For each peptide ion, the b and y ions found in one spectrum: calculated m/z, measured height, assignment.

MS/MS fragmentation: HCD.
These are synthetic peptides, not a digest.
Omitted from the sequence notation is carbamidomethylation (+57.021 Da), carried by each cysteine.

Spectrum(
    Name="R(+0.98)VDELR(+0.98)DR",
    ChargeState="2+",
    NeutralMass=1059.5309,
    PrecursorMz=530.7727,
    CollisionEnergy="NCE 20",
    masses=np.array([175.119,257.161,290.146,372.188,402.696,443.717,447.231,452.230,560.315,614.314,689.358,771.400,804.385,886.427,903.453]),
    heights=np.array([9,29,27,6,14,4,40,13,29,4,32,2,100,3,8]),
    label=["y1+","b2+","y2+","b3+","y6++","b7++","y3+","y7++","y4+","b5+","y5+","b6+","y6+","b7+","y7+"]
)

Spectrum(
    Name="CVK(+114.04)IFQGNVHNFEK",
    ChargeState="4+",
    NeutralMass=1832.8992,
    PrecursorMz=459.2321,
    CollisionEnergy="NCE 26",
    masses=np.array([147.113,251.626,260.106,308.168,337.666,358.177,381.702,387.201,407.200,423.224,444.222,445.731,472.733,474.242,502.244,520.258,525.607,536.762,537.267,558.630,610.296,615.328,649.327,666.838,674.326,762.397,773.394,887.437,944.458]),
    heights=np.array([18,9,23,9,6,2,11,6,17,8,3,13,100,3,37,7,38,52,53,5,91,26,7,10,26,5,8,3,27]),
    label=["y1+","b3++","b2+","b4++","y5++","y9+++","b5++","y6++","y10+++","y3+","y7++","b6++","y8++","b7++","b3+","b12+++","y12+++","y9++","y4+","y13+++","y10++","b4+","b10++","y11++","y5+","b5+","y6+","y7+","y8+"]
)

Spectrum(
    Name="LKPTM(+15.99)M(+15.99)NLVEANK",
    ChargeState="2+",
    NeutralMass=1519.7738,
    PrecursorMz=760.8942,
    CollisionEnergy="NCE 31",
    masses=np.array([147.113,242.186,261.156,332.193,461.235,541.254,560.304,591.778,640.305,704.352,787.431,934.466,961.485,1060.553,1081.502,1182.549,1189.596,1279.602]),
    heights=np.array([11,15,16,19,17,4,9,6,100,7,4,5,2,3,4,4,3,23]),
    label=["y1+","b2+","y2+","y3+","y4+","y9++","y5+","y10++","y11++","y12++","y7+","y8+","b8+","b9+","y9+","y10+","b10+","y11+"]
)

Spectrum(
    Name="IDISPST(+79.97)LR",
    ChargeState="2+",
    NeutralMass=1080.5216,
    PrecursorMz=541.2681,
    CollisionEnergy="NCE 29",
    masses=np.array([175.119,229.118,288.203,327.155,342.202,429.234,653.302,740.334,853.418,968.445]),
    heights=np.array([26,59,20,51,14,12,100,89,39,38]),
    label=["y1+","b2+","y2+","y5++","b3+","b4+","y5+","y6+","y7+","y8+"]
)

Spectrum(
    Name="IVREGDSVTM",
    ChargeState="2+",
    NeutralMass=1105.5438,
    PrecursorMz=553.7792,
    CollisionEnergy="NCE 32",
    masses=np.array([150.058,213.160,251.106,369.261,379.196,479.254,498.303,555.325,670.352,757.384,856.452,894.399,957.500,993.467]),
    heights=np.array([61,3,94,5,4,18,1,1,40,77,100,9,27,3]),
    label=["y1+","b2+","y2+","b3+","b7++","b9++","b4+","b5+","b6+","b7+","b8+","y8+","b9+","y9+"]
)

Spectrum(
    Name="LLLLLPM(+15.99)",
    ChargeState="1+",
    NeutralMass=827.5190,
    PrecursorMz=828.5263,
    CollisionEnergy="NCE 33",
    masses=np.array([166.053,227.175,263.106,340.259,376.190,453.344,489.274,566.428]),
    heights=np.array([3,13,100,56,14,56,1,9]),
    label=["y1+","b2+","y2+","b3+","y3+","b4+","y4+","b5+"]
)

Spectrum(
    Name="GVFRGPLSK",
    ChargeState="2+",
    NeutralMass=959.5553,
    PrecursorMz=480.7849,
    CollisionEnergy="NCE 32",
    masses=np.array([147.113,157.097,234.145,259.148,304.166,307.674,347.229,364.216,402.740,407.732,444.282,452.274,460.267,501.303,517.288,614.341,657.404,727.425,804.473,814.457]),
    heights=np.array([51,13,75,3,3,6,3,2,20,3,3,7,22,11,18,5,11,100,48,50]),
    label=["y1+","b2+","y2+","b5++","b3+","b6++","y3+","b7++","y7++","b8++","y4+","y8++","b4+","y5+","b5+","b6+","y6+","b7+","y7+","b8+"]
)

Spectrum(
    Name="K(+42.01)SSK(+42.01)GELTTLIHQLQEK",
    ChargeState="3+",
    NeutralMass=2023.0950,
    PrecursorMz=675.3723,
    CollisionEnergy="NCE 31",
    masses=np.array([147.113,258.145,276.155,345.177,404.214,517.298,555.319,605.843,645.357,662.385,726.906,755.417,782.416,810.951,840.470,874.981,883.986,895.500,927.502,1008.584,1109.631,1210.679,1509.827]),
    heights=np.array([36,57,6,8,9,11,10,9,11,11,9,36,93,19,10,10,100,39,44,12,30,23,7]),
    label=["y1+","b2+","y2+","b3+","y3+","y4+","y9++","y10++","y5+","y11++","y12++","y13++","y6+","b14++","y14++","b15++","y15++","y7+","y16++","y8+","y9+","y10+","y13+"]
)

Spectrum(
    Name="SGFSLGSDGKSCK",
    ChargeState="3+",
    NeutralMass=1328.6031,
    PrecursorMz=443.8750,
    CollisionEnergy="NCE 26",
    masses=np.array([145.061,147.113,290.150,292.129,347.663,379.161,391.179,394.175,419.690,476.232,519.748,579.292,593.282,621.793,694.319,781.351,838.372,951.456,1038.488]),
    heights=np.array([16,3,10,10,2,3,5,6,52,41,100,9,37,21,6,7,47,6,3]),
    label=["b2+","y1+","y5++","b3+","y6++","b4+","y7++","y3+","y8++","y9++","y10++","y5+","y11++","y12++","y6+","y7+","y8+","y9+","y10+"]
)

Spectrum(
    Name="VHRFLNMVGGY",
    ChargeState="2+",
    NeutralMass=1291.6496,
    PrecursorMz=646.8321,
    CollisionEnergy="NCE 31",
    masses=np.array([182.081,237.135,239.103,296.124,384.219,393.236,395.193,449.739,499.274,526.233,527.784,540.304,556.295,597.298,653.388,767.431,898.472,997.540,1054.562,1056.530,1111.583]),
    heights=np.array([45,12,28,21,45,7,12,100,27,2,19,3,12,10,13,27,46,30,14,13,9]),
    label=["y1+","b2+","y2+","y3+","b6++","b3+","y4+","b7++","b8++","y5+","b9++","b4+","b10++","y10++","b5+","b6+","b7+","b8+","b9+","y9+","b10+"]
)

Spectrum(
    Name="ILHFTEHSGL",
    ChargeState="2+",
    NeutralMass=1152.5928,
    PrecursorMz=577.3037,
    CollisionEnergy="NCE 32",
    masses=np.array([132.102,189.123,227.175,276.155,364.234,413.214,439.730,464.220,483.246,511.303,511.756,520.762,542.257,643.305,741.393,790.373,878.452,927.432,1040.516]),
    heights=np.array([7,5,9,9,34,11,13,100,10,3,11,26,6,19,10,34,3,26,3]),
    label=["y1+","y2+","b2+","y3+","b3+","y4+","b7++","y8++","b8++","b4+","b9++","y9++","y5+","y6+","b6+","y7+","b7+","y8+","y9+"]
)

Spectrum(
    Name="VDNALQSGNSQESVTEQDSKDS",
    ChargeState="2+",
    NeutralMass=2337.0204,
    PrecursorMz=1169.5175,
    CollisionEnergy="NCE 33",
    masses=np.array([215.103,329.146,349.172,400.183,436.204,513.267,551.231,641.325,679.289,728.357,808.332,909.380,986.454,1008.448,1095.480,1224.523,1439.613,1610.678,1697.710]),
    heights=np.array([13,65,28,88,52,34,49,13,35,10,46,100,8,28,56,28,13,20,35]),
    label=["b2+","b3+","y3+","b4+","y4+","b5+","y5+","b6+","y6+","b7+","y7+","y8+","b10+","y9+","y10+","y11+","y13+","y15+","y16+"]
)